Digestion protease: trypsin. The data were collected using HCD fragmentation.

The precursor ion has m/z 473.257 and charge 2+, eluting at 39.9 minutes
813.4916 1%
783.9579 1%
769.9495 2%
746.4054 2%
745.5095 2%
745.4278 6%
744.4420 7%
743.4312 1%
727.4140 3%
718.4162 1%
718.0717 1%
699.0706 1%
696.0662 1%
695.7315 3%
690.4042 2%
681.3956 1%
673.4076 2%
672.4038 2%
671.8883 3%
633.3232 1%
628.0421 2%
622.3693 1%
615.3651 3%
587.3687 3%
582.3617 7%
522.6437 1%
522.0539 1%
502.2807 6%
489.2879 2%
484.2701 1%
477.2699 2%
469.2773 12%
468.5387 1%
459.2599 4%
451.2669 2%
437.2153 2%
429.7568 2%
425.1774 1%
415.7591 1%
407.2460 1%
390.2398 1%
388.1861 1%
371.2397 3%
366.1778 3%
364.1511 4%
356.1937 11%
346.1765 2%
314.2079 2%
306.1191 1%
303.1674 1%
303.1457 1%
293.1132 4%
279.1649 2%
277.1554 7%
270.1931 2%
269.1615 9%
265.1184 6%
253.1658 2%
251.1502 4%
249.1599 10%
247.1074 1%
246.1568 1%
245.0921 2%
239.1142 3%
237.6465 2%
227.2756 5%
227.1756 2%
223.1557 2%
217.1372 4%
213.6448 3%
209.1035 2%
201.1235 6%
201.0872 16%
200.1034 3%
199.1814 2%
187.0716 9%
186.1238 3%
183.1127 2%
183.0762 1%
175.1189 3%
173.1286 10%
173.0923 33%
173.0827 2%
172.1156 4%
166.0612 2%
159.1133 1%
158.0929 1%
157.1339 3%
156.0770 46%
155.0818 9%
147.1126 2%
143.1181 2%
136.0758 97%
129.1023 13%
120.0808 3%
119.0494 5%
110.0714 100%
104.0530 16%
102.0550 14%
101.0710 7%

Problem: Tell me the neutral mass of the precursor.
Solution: 944.499 Da [(m/z − 1.00728) × 2].

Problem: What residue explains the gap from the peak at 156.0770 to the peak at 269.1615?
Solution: The interval measures 113.0845 and matches leucine or isoleucine (L/I), residue mass 113.0841.

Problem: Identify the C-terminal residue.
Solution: The residue is histidine (H).

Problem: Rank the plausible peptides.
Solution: AEYLLSLH
Certainty: 0.99

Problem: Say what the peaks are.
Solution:
102.0550  imm E
110.0714  imm H
136.0758  imm Y
156.0770  y1
173.0923  a2
173.1286  int(LS-CO)
183.0762  b2-H2O
183.1127  int(LS-H2O)
199.1814  int(LL-CO)
201.0872  b2
201.1235  int(LS)
227.1756  int(LL)
249.1599  int(YL-CO)
251.1502  y2-H2O
265.1184  int(EY-CO)
269.1615  y2
277.1554  int(YL)
293.1132  int(EY)
314.2079  int(LLS)
356.1937  y3
364.1511  b3
390.2398  int(YLL)
451.2669  y4-H2O
469.2773  y4
477.2699  int(YLLS)
582.3617  y5
727.4140  y6-H2O
745.4278  y6

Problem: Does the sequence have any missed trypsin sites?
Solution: There are none.

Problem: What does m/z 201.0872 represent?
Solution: The ion observed at m/z 201.0872 is b2. It represents the first 2 residues (AE), charge 1+.